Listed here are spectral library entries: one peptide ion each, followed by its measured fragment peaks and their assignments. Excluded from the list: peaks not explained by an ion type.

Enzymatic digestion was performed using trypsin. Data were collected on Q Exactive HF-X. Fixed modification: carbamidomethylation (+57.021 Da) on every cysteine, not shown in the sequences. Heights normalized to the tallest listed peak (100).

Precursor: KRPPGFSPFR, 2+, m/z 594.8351
  mz 904.467 abund 100 = y8
  mz 268.177 abund 42 = b2-NH3
  mz 285.203 abund 38 = b2
  mz 452.737 abund 24 = y8++
  mz 586.322 abund 22 = precursor-NH3++
  mz 175.119 abund 22 = y1
  mz 986.557 abund 9 = a9
  mz 1014.551 abund 8 = b9
  mz 807.415 abund 7 = y7
  mz 887.442 abund 7 = y8-NH3
  mz 886.455 abund 6 = y8-H2O
  mz 530.788 abund 5 = y9++
  mz 112.087 abund 5 = imm(R-NH3)
  mz 402.214 abund 5 = y3-NH3
  mz 585.830 abund 4 = precursor-H2O++
  mz 404.210 abund 4 = y7++
  mz 157.108 abund 4 = y1-H2O
  mz 752.419 abund 4 = b7-H2O
  mz 770.432 abund 4 = b7
  mz 158.092 abund 3 = y1-NH3
  mz 710.363 abund 3 = y6
  mz 120.081 abund 3 = imm(F)
  mz 1043.542 abund 2 = y9-NH3
How sure: 99%